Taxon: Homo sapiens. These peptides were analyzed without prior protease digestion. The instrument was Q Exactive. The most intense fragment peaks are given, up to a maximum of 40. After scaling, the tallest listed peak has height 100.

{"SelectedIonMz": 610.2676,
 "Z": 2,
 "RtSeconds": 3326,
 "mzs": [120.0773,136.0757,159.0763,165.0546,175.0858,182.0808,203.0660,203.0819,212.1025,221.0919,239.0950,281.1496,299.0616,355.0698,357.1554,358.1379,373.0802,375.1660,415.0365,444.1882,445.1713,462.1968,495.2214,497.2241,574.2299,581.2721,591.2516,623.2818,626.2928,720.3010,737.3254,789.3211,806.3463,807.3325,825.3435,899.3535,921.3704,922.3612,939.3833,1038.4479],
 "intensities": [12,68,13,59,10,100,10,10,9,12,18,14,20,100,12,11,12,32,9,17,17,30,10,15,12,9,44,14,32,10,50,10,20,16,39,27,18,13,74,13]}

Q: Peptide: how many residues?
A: Its length is 10 residues.

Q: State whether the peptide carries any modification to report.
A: No modification to report.

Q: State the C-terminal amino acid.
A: Residue: tyrosine (Y).

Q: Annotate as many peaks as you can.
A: 182.08 y1, 939.38 b8, 136.08 immonium Y, 737.33 b6, 591.25 b5-H2O, 375.17 b3, 462.20 b4, 806.35 b7-H2O, 921.37 b8-H2O, 445.17 b4-NH3, 444.19 b4-H2O, 807.33 b7-NH3, 281.15 y2, 623.28 int PYSFQ, 922.36 b8-NH3, 1038.45 b9, 357.16 b3-H2O, 358.14 b3-NH3, 720.30 b6-NH3, 495.22 int PYSF, 203.07 int SD, 212.10 b2

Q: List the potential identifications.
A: {"NPYSFQSDVY": "99%"}